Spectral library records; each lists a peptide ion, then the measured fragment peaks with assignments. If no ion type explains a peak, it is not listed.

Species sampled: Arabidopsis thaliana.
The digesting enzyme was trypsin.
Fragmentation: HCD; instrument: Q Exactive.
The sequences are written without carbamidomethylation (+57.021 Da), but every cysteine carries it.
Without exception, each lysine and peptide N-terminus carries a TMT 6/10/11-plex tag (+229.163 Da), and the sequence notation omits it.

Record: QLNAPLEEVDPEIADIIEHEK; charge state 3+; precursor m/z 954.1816
(199.11 757) (PE-CO internal)
(227.10 2598) (PE internal)
(230.17 1396) (intact tag)
(259.09 695) (EE internal)
(321.69 1182) (y3++)
(340.19 2444) (PLE internal)
(342.13 1385) (DPE internal)
(358.23 1731) (b1)
(376.28 2639) (y1)
(411.22 572) (APLE internal)
(442.76 565) (y5++)
(469.23 1181) (PLEE internal)
(471.31 1177) (b2)
(499.30 723) (y6++)
(505.32 3357) (y2)
(526.25 2242) (PEIAD internal)
(585.36 3335) (b3)
(592.33 594) (y8++)
(628.40 1309) (a4)
(642.38 4937) (y3)
(648.87 627) (y9++)
(656.39 10000) (b4)
(683.32 1273) (PLEEVD internal)
(753.41 1214) (y4-H2O)
(761.92 2708) (y11++)
(771.42 4756) (y4)
(866.53 2771) (b6)
(884.50 4465) (y5)
(995.57 2832) (b7)
(997.58 2018) (y6)
(1112.61 2351) (y7)
(1124.61 3674) (b8)
(1183.65 3452) (y8)
(1223.68 2126) (b9)
(1296.74 1010) (y9)
(1338.71 5557) (b10)
(1522.83 1300) (y11)
Estimated confidence: almost certain, 99%

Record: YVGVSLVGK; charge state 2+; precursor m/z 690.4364
(230.17 10000) (intact tag)
(365.24 2693) (a1)
(376.28 2059) (y1)
(393.23 8331) (b1)
(433.30 6194) (y2)
(464.31 1548) (a2)
(492.30 4228) (b2)
(532.37 3861) (y3)
(549.32 4084) (b3)
(620.40 1857) (a4)
(645.45 2042) (y4)
(648.39 3909) (b4)
(681.43 1160) (prec-H2O++)
(707.43 482) (a5)
(717.42 651) (b5-H2O)
(732.48 6131) (y5)
(735.42 3776) (b5)
(820.51 654) (a6)
(830.50 1540) (b6-H2O)
(848.51 3164) (b6)
(888.57 6454) (y7)
(947.58 3392) (b7)
(987.64 5078) (y8)
(1004.60 848) (b8)
Estimated confidence: almost certain, 99%

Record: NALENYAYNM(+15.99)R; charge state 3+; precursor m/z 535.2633
(136.08 10000) (imm(Y))
(175.12 822) (y1)
(230.17 671) (intact tag)
(250.12 652) (NY-CO internal)
(278.11 493) (NY internal)
(344.21 1727) (b1)
(372.20 1593) (y3-CH4SO)
(387.25 1201) (a2)
(415.25 8047) (b2)
(436.20 1610) (y3)
(500.34 811) (a3)
(528.33 6851) (b3)
(599.26 3936) (y4)
(606.30 5337) (y5-CH4SO)
(629.38 787) (a4)
(657.38 6211) (b4)
(670.30 2825) (y5)
(743.43 851) (a5)
(754.40 434) (b5-NH3)
(769.36 1401) (y6-CH4SO)
(771.42 7788) (b5)
(833.36 517) (y6)
(883.41 922) (y7-CH4SO)
(934.48 526) (b6)
Estimated confidence: almost certain, 99%

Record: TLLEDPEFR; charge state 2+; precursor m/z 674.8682
(120.08 183) (imm(F))
(158.09 271) (y1-NH3)
(175.12 1047) (y1)
(199.11 140) (PE-CO internal)
(227.10 395) (PE internal)
(230.17 972) (intact tag)
(303.22 290) (a1)
(305.16 588) (y2-NH3)
(322.19 3052) (y2)
(331.22 1030) (b1)
(374.17 163) (PEF internal)
(416.31 209) (a2)
(444.30 1082) (b2)
(529.39 157) (a3)
(530.27 168) (y4-H2O)
(531.26 763) (y4-NH3)
(548.28 10000) (y4)
(557.39 879) (b3)
(658.43 204) (a4)
(663.31 222) (y5)
(686.43 1097) (b4)
(783.44 231) (b5-H2O)
(792.35 122) (y6)
(801.45 7637) (b5)
(905.43 250) (y7)
(999.55 231) (a7)
(1018.52 324) (y8)
(1027.55 837) (b7)
Estimated confidence: almost certain, 99%

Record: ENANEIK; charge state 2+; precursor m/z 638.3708
(230.17 10000) (intact tag)
(331.22 1783) (a1)
(359.21 3812) (b1)
(376.28 5035) (y1)
(473.26 1744) (b2)
(489.36 2600) (y2)
(544.29 1243) (b3)
(629.37 4411) (prec-H2O++)
(629.86 6012) (prec-NH3++)
(658.33 1909) (b4)
(732.45 2000) (y4)
(787.38 5458) (b5)
(803.48 1538) (y5)
(900.46 3674) (b6)
(917.53 2989) (y6)
Estimated confidence: almost certain, 99%